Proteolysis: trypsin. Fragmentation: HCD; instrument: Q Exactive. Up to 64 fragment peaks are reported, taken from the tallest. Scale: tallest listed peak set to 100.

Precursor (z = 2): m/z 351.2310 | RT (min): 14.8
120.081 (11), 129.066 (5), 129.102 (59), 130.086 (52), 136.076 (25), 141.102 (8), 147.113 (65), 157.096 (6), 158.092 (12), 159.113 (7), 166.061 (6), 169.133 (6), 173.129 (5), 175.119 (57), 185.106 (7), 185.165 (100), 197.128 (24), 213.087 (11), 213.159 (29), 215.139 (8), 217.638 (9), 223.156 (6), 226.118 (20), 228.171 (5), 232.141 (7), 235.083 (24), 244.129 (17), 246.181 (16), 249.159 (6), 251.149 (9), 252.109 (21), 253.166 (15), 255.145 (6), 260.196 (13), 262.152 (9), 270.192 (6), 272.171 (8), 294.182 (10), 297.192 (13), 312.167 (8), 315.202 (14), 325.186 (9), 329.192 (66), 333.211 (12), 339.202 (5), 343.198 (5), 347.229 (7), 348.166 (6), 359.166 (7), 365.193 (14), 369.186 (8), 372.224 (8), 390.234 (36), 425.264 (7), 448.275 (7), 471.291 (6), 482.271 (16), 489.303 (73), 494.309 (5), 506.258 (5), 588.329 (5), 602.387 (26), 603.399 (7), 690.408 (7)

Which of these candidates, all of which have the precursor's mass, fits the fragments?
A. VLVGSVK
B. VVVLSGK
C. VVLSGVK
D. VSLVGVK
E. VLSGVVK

Candidate A. Count the b and y ions that match: 7 for A, 2 for B, 4 for C, 3 for D and 5 for E.

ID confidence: firm, 99%
Marked peaks: {"a2": 185.165, "y5": 489.303, "y1": 147.113, "y1-H2O": 129.102, "y1-NH3": 130.086, "y4": 390.234, "b2": 213.159, "y6": 602.387, "int VGS-H2O": 226.118, "int VGS": 244.129, "y2": 246.181, "y3-H2O": 315.202, "y3": 333.211, "y4-H2O": 372.224, "y5-H2O": 471.291, "y2-H2O": 228.171, "int VGSV": 343.198}